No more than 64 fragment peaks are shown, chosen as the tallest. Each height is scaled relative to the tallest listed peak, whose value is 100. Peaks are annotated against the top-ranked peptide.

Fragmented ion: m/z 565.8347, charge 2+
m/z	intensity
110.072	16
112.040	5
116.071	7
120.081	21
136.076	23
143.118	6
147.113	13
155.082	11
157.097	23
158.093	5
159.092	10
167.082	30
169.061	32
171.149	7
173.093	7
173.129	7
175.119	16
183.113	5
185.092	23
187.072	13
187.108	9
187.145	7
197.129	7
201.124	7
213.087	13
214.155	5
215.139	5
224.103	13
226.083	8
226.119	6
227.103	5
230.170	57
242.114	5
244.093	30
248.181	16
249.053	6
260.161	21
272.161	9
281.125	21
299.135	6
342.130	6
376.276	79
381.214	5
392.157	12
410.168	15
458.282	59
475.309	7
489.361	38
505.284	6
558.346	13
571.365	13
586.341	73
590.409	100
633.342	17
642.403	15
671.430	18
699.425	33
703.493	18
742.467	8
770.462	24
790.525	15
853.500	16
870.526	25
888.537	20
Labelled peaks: 169.061 is b2-18, 187.072 is b2, 224.103 is internal GPS-18, 226.083 is b3-18, 230.170 is cleaved tag, 242.114 is internal GPS, 244.093 is b3, 299.135 is internal GGPS, 376.276 is y1, 410.168 is b5-18, 489.361 is y2, 590.409 is y3, 703.493 is y4, 790.525 is y5
Sequence: [+42.0106]-SGGPSITIK[+229.1629] 0.99
Modifications: acetylation on the N-terminus and a TMT 6/10/11-plex tag on K9 | Molecular formula: C47[13C]4H88N11[15N]O16 | Matched intensity: 37% | Bond coverage: 7 of 8 | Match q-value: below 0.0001 | Protein's organism: Drosophila melanogaster | Precursor neutral mass: 1129.655 Da | Stretches of unproven order: S1-G2

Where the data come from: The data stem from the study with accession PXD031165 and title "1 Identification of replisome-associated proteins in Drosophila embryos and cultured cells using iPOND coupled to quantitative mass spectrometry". Organism of origin: Drosophila melanogaster. EdU pulse (about 10 min) or thymidine chase (30 min), formaldehyde fixation, click biotinylation, streptavidin capture; trypsin digestion, TMT10plex labelling, MudPIT LC-MS/MS on Exploris 480 (embryos) or Q Exactive HF (S2 cells), Proteome Discoverer search results. The peptides come from proteins digested with trypsin. Fragmentation = HCD.